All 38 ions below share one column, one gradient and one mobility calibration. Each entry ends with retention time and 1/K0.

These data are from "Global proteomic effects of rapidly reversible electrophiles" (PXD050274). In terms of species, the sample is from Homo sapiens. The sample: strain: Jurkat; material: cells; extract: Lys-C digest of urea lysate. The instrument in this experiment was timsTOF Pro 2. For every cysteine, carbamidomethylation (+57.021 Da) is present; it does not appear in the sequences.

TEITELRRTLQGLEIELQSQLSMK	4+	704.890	50.7	0.925
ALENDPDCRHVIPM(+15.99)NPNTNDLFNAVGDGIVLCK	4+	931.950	39.1	1.038
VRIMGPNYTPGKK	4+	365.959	20.5	0.711
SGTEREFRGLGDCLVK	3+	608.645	26.6	0.864
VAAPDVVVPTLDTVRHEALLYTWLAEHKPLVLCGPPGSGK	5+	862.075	48.0	1.053
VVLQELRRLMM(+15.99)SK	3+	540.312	34.5	0.812
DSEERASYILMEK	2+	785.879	28.1	1.052
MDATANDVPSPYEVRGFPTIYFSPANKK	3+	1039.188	38.3	1.005
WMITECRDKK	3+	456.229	20.7	0.729
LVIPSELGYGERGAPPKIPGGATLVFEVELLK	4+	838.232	46.2	1.107
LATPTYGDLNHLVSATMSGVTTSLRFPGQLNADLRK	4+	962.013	48.4	1.159
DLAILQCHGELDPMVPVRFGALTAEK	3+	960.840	43.1	1.005
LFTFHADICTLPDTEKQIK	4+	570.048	34.4	0.892
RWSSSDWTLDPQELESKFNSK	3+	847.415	38.2	0.980
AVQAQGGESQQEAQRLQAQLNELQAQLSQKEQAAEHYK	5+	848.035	38.8	1.026
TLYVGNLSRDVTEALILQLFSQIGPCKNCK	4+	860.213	54.6	1.031
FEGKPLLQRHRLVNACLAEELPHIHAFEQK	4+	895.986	31.6	1.084
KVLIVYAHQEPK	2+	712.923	20.5	1.051
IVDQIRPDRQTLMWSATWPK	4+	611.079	35.9	0.933
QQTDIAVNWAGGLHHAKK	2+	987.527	24.6	1.196
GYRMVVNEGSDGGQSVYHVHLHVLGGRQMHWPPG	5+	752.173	32.4	0.997
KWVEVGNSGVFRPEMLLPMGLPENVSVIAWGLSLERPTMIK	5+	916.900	53.3	1.157
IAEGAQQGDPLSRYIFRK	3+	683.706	31.8	0.888
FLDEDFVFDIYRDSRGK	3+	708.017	41.9	0.923
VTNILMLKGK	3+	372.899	28.1	0.725
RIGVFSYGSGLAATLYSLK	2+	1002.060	43.2	1.200
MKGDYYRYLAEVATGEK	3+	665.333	33.7	0.906
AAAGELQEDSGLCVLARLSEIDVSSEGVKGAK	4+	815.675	42.3	1.052
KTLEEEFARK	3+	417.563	20.9	0.724
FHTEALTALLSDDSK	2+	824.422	36.3	1.075
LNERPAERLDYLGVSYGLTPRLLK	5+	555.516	36.4	0.900
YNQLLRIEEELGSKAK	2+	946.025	33.6	1.182
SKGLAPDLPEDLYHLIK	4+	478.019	40.2	0.805
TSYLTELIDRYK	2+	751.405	39.2	1.063
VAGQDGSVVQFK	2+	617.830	25.3	0.946
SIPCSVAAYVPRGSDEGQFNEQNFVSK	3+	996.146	35.1	0.954
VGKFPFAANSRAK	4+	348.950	21.7	0.714
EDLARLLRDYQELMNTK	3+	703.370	43.8	0.914